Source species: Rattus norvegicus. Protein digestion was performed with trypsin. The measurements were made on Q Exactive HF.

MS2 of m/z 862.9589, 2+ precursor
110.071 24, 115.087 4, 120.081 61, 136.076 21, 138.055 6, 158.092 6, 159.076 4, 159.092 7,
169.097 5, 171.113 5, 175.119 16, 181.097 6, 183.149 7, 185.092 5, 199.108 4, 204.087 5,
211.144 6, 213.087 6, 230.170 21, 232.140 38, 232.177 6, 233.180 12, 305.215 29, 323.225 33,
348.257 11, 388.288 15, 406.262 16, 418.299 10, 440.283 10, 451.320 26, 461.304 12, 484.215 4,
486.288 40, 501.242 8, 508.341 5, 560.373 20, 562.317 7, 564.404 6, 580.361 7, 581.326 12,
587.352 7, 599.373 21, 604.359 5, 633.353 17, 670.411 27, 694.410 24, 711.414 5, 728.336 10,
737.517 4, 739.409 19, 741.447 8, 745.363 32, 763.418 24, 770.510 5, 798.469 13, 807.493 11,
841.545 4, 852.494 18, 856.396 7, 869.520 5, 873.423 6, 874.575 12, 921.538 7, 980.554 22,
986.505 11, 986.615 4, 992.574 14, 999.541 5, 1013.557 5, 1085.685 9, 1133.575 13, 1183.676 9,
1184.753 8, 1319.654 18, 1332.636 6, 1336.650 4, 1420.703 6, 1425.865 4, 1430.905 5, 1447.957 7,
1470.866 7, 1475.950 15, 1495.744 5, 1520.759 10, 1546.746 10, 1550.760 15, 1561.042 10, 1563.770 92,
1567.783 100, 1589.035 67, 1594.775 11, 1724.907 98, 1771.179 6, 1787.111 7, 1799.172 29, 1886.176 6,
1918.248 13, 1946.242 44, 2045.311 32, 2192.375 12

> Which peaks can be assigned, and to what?
mz,ion
120.08,imm F
158.09,y_1-NH3
159.09,imm W
175.12,y_1
232.14,y_2
305.22,intact tag
406.26,b_1
484.22,y_5-NH3
501.24,y_5
711.41,a_3
728.34,y_7-NH3
739.41,b_3
745.36,y_7
852.49,b_4
856.40,y_8-NH3
873.42,y_8
980.55,b_5
986.51,y_9
1133.58,y_10
1319.65,y_11
1724.91,parent

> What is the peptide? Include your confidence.
[+304.2071]-TWFLQPFGPDGR [99%]

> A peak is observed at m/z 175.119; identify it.
m/z 175.119 is y_1: the last residue (R), charge 1+.

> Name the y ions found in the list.
y1, y2, y5, y7, y8, y9, y10 and y11.